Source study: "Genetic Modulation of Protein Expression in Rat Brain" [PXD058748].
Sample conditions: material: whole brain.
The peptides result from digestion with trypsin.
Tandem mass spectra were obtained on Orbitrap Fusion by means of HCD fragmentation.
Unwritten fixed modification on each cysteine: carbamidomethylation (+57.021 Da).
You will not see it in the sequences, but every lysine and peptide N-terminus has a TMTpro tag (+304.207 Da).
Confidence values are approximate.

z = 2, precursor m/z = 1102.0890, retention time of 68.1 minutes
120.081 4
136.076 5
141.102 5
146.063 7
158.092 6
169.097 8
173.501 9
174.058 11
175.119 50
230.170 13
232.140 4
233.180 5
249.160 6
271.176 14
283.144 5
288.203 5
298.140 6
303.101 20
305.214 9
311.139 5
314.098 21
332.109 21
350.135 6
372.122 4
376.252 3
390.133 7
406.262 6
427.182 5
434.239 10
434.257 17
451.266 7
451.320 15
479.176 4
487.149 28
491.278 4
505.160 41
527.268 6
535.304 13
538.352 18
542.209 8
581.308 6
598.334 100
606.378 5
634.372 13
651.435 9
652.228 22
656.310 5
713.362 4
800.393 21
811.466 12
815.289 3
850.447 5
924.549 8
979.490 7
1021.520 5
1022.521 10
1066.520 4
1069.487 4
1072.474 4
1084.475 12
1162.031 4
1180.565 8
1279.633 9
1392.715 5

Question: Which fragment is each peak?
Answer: cleaved tag (305.214); a1+ (406.262); b1+ (434.257); y1+ (451.320); b2+ (535.304); y2+ (538.352); a3+ (606.378); b3+ (634.372); y3+ (651.435); y4+ (811.466); b5+ (850.447); y5+ (924.549); b6+ (979.490); b7+ (1066.520); b8+ (1180.565); b9+ (1279.633); b10+ (1392.715)

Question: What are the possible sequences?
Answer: ETVSEESNVLCLSK
Assignment confidence: near certain

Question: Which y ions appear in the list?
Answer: y1, y2, y3, y4 and y5.

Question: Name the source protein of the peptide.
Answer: Elongation factor 2 (Eef2, P05197), residues 581 to 594 (other genes whose proteins hold it: 1).

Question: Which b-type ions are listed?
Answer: b1, b2, b3, b5, b6, b7, b8, b9 and b10.